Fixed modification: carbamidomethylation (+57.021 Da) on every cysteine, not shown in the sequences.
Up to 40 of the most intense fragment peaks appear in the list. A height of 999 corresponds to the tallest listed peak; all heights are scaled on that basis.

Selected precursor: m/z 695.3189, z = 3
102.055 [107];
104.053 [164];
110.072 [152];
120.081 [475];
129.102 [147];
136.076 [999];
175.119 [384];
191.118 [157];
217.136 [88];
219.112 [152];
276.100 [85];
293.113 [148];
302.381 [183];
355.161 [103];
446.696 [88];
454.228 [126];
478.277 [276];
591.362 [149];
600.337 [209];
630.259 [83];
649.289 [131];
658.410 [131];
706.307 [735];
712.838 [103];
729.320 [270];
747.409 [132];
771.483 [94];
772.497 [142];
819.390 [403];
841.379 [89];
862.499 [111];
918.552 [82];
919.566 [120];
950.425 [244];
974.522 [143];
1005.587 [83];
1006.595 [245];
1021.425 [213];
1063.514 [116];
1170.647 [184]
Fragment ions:
102.055,immonium E
104.053,immonium M
136.076,immonium Y
175.119,y1+
293.113,int(YE)
630.259,b5+
649.289,y4+
706.307,y5+
729.320,b6+
819.390,y6+
950.425,y7+
1021.425,b8+
1063.514,y8+
Assignment: TCPQE[Methyl]VYELMLGCWQR (confidence 75%)
Observed mass: 2082.935 Da

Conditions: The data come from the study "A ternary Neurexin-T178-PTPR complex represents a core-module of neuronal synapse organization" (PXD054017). Organisms in this study: Mus musculus and Rattus norvegicus. Experimental condition: material: brain membrane fraction; treatment: none (input membranes); method: Q Exactive HF-X, HCD top25. Proteolysis: trypsin. How were the ions fragmented? By HCD.